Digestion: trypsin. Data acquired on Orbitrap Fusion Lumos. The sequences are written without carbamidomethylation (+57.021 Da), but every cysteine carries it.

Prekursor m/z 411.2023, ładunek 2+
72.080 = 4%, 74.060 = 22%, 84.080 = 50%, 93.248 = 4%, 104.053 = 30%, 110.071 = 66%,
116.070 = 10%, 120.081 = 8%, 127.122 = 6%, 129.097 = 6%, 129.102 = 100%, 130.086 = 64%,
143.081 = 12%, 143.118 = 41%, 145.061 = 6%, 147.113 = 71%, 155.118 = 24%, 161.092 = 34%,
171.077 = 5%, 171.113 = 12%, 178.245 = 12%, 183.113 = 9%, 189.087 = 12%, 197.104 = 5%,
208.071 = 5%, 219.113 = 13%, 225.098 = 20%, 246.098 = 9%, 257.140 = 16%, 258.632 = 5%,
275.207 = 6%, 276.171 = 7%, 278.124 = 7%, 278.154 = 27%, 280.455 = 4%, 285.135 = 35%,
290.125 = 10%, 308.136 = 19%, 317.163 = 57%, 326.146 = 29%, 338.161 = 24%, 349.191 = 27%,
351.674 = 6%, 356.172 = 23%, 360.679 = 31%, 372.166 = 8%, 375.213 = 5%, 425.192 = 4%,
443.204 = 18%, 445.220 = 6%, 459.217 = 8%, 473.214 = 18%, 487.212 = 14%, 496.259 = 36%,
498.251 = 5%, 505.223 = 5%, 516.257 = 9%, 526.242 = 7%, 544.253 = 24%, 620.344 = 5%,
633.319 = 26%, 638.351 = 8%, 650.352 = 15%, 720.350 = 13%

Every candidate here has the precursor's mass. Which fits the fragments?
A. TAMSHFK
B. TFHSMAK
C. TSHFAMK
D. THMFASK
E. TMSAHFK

C, i.e. TSHFAMK. Matching the b and y ions to the spectrum gives 3 for A, 5 for B, 12 for C, 3 for D and 3 for E.

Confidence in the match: 0.99
Explained peaks: a1 (74.06), immonium K-NH3 (84.08), immonium M (104.05), immonium H (110.07), immonium F (120.08), y1-H2O (129.10), y1-NH3 (130.09), y1 (147.11), a2 (161.09), b2-H2O (171.08), b2 (189.09), internal-SH-CO (197.10), internal-FA (219.11), internal-SH (225.10), internal-HF-CO (257.14), y2 (278.15), internal-HF (285.14), b3-H2O (308.14), y5++ (317.16), b3 (326.15), y3 (349.19), y6-H2O++ (351.67), internal-HFA (356.17), y6++ (360.68), internal-SHF (372.17), internal-SHFA (443.20), a4 (445.22), b4 (473.21), internal-HFAM (487.21), y4 (496.26), a5 (516.26), b5-H2O (526.24), b5 (544.25), y5 (633.32), y6 (720.35)